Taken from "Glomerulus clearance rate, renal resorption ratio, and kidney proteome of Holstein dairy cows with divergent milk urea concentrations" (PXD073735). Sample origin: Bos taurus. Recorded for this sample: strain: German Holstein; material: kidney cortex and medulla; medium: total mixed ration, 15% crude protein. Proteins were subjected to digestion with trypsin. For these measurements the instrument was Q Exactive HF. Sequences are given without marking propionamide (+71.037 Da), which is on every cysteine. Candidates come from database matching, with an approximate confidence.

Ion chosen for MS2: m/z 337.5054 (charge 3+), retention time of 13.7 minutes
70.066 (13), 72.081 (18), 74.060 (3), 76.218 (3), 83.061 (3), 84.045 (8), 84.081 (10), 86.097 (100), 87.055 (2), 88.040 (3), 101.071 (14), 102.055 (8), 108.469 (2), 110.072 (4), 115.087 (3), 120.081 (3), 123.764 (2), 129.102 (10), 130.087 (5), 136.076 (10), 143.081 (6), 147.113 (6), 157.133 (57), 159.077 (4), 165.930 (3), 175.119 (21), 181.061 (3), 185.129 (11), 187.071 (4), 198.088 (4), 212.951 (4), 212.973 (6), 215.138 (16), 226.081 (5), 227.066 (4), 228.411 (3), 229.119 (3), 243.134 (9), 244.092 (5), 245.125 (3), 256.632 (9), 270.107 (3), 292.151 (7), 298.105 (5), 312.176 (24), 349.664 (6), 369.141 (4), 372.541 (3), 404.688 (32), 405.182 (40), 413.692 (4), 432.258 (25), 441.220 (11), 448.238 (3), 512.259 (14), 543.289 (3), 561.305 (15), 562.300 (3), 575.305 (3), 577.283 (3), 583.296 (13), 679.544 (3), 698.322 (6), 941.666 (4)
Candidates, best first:
1. ALQDAAEHR, 99%
Mods: none | Molecular formula: C41H67N15O15 | Intensity explained: 65% | Bonds covered: 7 of 8 | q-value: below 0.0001 | Protein's organism: Bos taurus | Precursor neutral mass: 1009.494 Da | Residues the ladder does not order: A1-L2
Explained peaks: L/I immonium (86.10), a2 (157.13), y7-NH3^2+ (405.18), y7-H2O^2+ (404.69), y2 (312.18), y1 (175.12), y4 (512.26), Q immonium (101.07), y5 (583.30), y3 (441.22), b2 (185.13), y4^2+ (256.63), E-H2O immonium (84.05), E immonium (102.06), y5^2+ (292.15), y6 (698.32), y6^2+ (349.66), int AA (143.08), int QD (244.09), H immonium (110.07), y7^2+ (413.69), int DA (187.07), int DA-CO (159.08), int AA-CO (115.09), D immonium (88.04)